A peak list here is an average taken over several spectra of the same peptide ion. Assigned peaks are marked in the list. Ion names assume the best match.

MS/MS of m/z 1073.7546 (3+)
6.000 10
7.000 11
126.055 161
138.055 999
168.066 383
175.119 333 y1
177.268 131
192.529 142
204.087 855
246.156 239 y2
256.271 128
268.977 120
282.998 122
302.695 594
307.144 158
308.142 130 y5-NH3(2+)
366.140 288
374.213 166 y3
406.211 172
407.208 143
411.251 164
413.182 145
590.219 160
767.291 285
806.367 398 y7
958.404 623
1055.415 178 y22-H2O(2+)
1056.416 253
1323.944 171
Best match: NASNDGSEGM(+15.99)LGAGTGM(+15.99)DANGGN(+0.98)GNMSSEEQAR 20% / NASNDGSEGM(+15.99)LGAGTGM(+15.99)DAN(+0.98)GGNGNMSSEEQAR 20% / NASN(+0.98)DGSEGM(+15.99)LGAGTGM(+15.99)DANGGNGNMSSEEQAR 5% / other 55%
These differ only in where the modification sits.

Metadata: Organism: Escherichia coli. Which fragmentation method? HCD.